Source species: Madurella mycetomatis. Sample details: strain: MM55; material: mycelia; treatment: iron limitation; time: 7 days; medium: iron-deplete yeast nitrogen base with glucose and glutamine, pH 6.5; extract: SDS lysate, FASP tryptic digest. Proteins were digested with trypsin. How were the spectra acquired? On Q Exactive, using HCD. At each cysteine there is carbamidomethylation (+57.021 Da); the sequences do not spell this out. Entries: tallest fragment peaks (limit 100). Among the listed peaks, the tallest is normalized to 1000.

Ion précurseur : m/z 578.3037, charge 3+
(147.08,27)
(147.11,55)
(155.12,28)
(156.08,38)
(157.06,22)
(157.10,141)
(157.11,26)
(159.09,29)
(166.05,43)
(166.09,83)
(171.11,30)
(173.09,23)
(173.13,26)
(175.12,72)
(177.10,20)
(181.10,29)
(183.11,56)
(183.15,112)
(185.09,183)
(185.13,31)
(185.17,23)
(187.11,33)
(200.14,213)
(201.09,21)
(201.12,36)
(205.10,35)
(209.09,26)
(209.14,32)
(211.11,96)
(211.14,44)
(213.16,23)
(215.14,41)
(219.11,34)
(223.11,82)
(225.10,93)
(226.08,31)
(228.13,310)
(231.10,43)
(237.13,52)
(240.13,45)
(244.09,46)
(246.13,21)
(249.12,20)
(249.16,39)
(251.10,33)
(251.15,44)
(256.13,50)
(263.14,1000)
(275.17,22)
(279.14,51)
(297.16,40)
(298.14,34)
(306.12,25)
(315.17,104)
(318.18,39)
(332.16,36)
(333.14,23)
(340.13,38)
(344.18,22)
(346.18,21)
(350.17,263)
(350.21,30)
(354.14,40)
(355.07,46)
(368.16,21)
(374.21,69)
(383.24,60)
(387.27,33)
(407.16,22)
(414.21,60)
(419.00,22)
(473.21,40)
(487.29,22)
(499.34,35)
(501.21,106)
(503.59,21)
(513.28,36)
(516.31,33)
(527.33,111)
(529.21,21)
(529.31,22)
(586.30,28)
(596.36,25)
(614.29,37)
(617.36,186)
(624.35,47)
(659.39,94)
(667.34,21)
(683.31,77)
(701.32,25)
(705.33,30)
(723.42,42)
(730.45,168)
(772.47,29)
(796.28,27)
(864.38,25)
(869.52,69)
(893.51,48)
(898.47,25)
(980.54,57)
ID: HSEFISYPIYLHVK - high
Calculated mass: 1731.8984 Da
Mass error: -5.3 ppm
Matched intensity: 13%
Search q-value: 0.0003
Protein match: Heat shock protein 90 (MMYC01_207924, A0A175VT02)
Observed mass: 1731.889 Da
Order taken from the database: H1-S2, Y10-L11, H12-V13
Fragment matches:
147.11 y1 +K
383.24 y3 +HV
659.39 y5 +YL
772.47 y6 +I
869.52 y7 +P
225.10 b2 +HS
354.14 b3 +E
501.21 b4 +F
251.10 b4 2+
614.29 b5 +I
701.32 b6 +S
864.38 b7 +Y
683.31 b6-H2O
473.21 a4
586.30 a5